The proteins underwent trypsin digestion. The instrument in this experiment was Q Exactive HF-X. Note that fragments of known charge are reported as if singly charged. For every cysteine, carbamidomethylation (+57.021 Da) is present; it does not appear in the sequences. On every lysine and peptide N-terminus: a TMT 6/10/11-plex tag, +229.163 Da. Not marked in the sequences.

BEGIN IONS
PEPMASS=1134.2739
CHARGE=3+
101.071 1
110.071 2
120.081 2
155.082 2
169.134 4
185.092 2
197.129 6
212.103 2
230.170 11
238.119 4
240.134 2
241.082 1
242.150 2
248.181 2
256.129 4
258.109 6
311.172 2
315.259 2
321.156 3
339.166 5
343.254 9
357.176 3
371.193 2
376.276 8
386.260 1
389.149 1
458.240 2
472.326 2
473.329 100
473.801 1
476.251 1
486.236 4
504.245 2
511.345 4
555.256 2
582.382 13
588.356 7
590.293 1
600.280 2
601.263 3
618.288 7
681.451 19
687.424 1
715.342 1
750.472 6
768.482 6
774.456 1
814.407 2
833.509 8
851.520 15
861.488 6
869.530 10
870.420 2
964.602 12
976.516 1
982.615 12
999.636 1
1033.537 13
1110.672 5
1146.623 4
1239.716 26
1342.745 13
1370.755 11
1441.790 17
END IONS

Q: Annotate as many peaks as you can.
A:
m/z 376.28: y1+
m/z 473.33: y2+
m/z 588.36: y3+
m/z 687.42: y4+
m/z 774.46: y5+
m/z 861.49: y6+
m/z 976.52: y7+
m/z 1033.54: y8+
m/z 1146.62: y9+
m/z 1342.75: y11+
m/z 343.25: b1+
m/z 511.35: b3+
m/z 582.38: b4+
m/z 681.45: b5+
m/z 768.48: b6+
m/z 869.53: b7+
m/z 982.62: b8+
m/z 1110.67: b9+
m/z 1239.72: b10+
m/z 1370.76: b11+
m/z 1441.79: b12+
m/z 750.47: b6-H2O+
m/z 851.52: b7-H2O+
m/z 964.60: b8-H2O+
m/z 315.26: a1+
m/z 155.08: internal PG
m/z 169.13: internal PV-CO
m/z 197.13: internal PV
m/z 212.10: internal NP
m/z 238.12: internal PGT-H2O
m/z 240.13: internal PAA
m/z 242.15: internal LQ
m/z 256.13: internal PGT
m/z 258.11: internal QE
m/z 311.17: internal NPV
m/z 357.18: internal PGTT
m/z 371.19: internal LQE
m/z 389.15: internal QEM
m/z 458.24: internal FNPV
m/z 504.25: internal PGTTF
m/z 618.29: internal PGTTFN
m/z 101.07: Q immonium
m/z 120.08: F immonium
m/z 230.17: cleaved tag

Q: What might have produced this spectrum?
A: LPAAVSTLQEMAPGTTFNPVIGDSSVDPK
Confidence: 99%

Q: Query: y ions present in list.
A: y1, y2, y3, y4, y5, y6, y7, y8, y9 and y11.